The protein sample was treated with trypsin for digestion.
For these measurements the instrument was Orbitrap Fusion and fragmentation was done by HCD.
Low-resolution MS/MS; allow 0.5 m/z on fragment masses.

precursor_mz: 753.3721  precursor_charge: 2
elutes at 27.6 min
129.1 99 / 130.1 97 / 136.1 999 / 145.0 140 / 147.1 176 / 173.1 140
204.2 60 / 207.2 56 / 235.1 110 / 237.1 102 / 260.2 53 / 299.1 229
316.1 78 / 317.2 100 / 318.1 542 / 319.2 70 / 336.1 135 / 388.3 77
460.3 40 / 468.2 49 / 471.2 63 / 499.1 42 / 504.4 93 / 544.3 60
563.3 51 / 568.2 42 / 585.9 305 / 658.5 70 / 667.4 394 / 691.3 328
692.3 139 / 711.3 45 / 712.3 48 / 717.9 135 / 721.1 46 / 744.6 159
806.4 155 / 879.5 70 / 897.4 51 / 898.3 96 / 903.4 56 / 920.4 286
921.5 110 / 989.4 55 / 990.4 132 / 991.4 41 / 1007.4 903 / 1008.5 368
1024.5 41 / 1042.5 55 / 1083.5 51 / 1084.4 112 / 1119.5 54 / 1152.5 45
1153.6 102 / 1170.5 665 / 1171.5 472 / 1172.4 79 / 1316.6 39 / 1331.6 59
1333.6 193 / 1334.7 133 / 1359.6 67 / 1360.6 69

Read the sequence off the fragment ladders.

With a charge of 2+, the precursor at m/z 753.3721 amounts to 1504.730 Da as a neutral molecule.

y ions in order from the C-terminus, measured from water plus a proton (19.018):
y1 147.1: +128.1 = K/Q
y2 260.2: +113.1 = L/I
y3 317.2: +57.0 = G
y4 388.3: +71.1 = A
y5 544.3: +156.0 = R
y6 691.3: +147.0 = F
y7 806.4: +115.1 = D
y8 920.4: +114.0 = N
y9 1007.4: +87.0 = S
y10 1170.5: +163.1 = Y
y11 1333.6: +163.1 = Y
End of the y ladder to MH+: 172.1 = maybe A + T, or D + G; order not shown

b ions in order from the N-terminus, measured from a proton (1.007):
b2 173.1: +172.1 = maybe A + T, or D + G; order not shown
b3 336.1: +163.0 = Y
b4 499.1: +163.0 = Y
b? 1359.6: +860.5 = an unassigned stretch
Gap between the last b ion and the whole peptide (MH+, less water): 128.1 = K/Q

The steps fix [172.1 Da]YYSNDFRAGL(K/Q), where a mass stands for residues that they leave open. Mass does not tell L from I, so L stands for either.

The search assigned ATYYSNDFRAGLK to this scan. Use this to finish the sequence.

Gap 172.1 -> AT (172.085)
Calculated mass 1504.731 Da; observed 1504.730 Da.

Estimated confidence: high
Fragment ions:
136.1: Y immonium
145.0: a2
147.1: y1
173.1: b2
260.2: y2
299.1: y3-H2O
317.2: y3
318.1: b3-H2O
336.1: b3
388.3: y4
471.2: a4
499.1: b4
504.4: y9(2+)
544.3: y5
568.2: b5-H2O
585.9: y10(2+)
667.4: y11(2+)
691.3: y6
692.3: y6 iso1
717.9: y12(2+)
744.6: precursor-H2O(2+)
806.4: y7
903.4: y8-NH3
920.4: y8
921.5: y8 iso1
989.4: y9-H2O
990.4: y9-NH3
991.4: y9-NH3 iso1
1007.4: y9
1008.5: y9 iso1
1152.5: y10-H2O
1153.6: y10-NH3
1170.5: y10
1171.5: y10 iso1
1316.6: y11-NH3
1331.6: a12
1333.6: y11
1334.7: y11 iso1
1359.6: b12
1360.6: b12 iso1